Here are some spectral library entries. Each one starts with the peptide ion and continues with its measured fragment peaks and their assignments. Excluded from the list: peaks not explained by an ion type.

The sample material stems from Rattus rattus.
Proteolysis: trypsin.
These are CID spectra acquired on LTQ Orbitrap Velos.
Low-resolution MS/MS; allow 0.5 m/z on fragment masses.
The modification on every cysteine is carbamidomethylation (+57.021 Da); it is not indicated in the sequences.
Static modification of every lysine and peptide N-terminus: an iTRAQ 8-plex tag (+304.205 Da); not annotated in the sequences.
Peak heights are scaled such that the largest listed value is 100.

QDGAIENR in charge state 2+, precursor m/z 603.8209
  289.30 = 16 y2
  433.38 = 22 b1
  434.38 = 4 b1 13C
  530.12 = 6 b2-H2O
  531.21 = 11 y4 or b2-NH3
  548.30 = 66 b2
  549.36 = 13 b2 13C
  659.24 = 100 y6
  660.21 = 27 y6 13C
  676.27 = 4 b4
  774.17 = 27 y7
  775.17 = 9 y7 13C
  918.22 = 14 b6
  919.26 = 4 b6 13C
Match probability: 95%

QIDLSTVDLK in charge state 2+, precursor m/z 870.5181
  405.44 = 6 a1
  433.37 = 54 b1
  451.41 = 33 y1
  452.41 = 4 y1 13C
  546.40 = 19 b2
  564.44 = 84 y2
  565.52 = 9 y2 13C
  644.41 = 4 b3-NH3
  661.46 = 100 b3
  679.50 = 23 y3
  680.62 = 4 y3 13C
  746.53 = 5 a4
  774.57 = 31 b4
  775.59 = 10 b4 13C
  778.67 = 9 y4
  843.56 = 19 b5-H2O
  879.59 = 9 y5
  880.71 = 3 y5 13C
  944.64 = 13 b6-H2O
  962.69 = 10 b6
  966.72 = 26 y6
  967.66 = 6 y6 13C
  1043.67 = 20 b7-H2O
  1061.76 = 16 b7 or y7-H2O
  1079.71 = 52 y7
  1080.76 = 23 y7 13C
  1158.76 = 4 b8-H2O
  1159.64 = 7 b8-NH3
  1176.69 = 99 b8
  1177.70 = 38 b8 13C
  1194.80 = 33 y8
  1195.73 = 16 y8 13C
  1289.71 = 20 b9
  1307.76 = 32 y9
  1308.78 = 18 y9 13C
Match probability: 99%

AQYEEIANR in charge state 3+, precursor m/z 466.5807
  136.09 = 7 imm Y
  175.15 = 4 y1
  237.23 = 4 y4(2+)
  252.75 = 9 b2(2+)
  289.27 = 33 y2
  334.28 = 12 b3(2+)
  360.33 = 100 y3
  361.31 = 14 y3 13C
  376.36 = 30 b1
  377.34 = 4 b1 13C
  398.89 = 35 b4(2+)
  473.37 = 55 y4
  474.35 = 11 y4 13C
  504.34 = 88 b2
  505.48 = 17 b2 13C
  519.89 = 49 b6(2+)
  555.27 = 21 b7(2+)
  602.38 = 71 y5
  603.37 = 16 y5 13C
  667.44 = 28 b3
  668.42 = 8 b3 13C
  731.43 = 14 y6
  732.50 = 4 y6 13C
  796.48 = 14 b4
  797.47 = 4 b4 13C
  894.52 = 8 y7
  895.53 = 3 y7 13C
  925.53 = 36 b5
  926.51 = 10 b5 13C
Match probability: 99%

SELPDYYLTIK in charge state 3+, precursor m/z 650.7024
  451.41 = 100 y1
  452.41 = 11 y1 13C
  505.44 = 10 b6(2+)
  521.42 = 7 b2
  546.42 = 7 y2-H2O
  564.43 = 45 y2
  565.45 = 8 y2 13C
  586.96 = 35 b7(2+)
  606.43 = 3 a3
  665.52 = 49 y3
  666.50 = 8 y3 13C
  685.06 = 65 b9-H2O(2+)
  694.18 = 45 b9(2+)
  741.65 = 81 b10-H2O(2+)
  760.63 = 8 y4-H2O
  778.53 = 9 y4
  779.59 = 3 y4 13C
  846.58 = 10 b5
  847.61 = 3 b5 13C
  1009.60 = 31 b6
  1010.58 = 10 b6 13C
  1172.61 = 24 b7
  1173.60 = 11 b7 13C
  1285.73 = 4 b8
  1286.71 = 2 b8 13C
  1368.72 = 7 b9-H2O
  1369.68 = 3 b9-H2O 13C
Match probability: 99%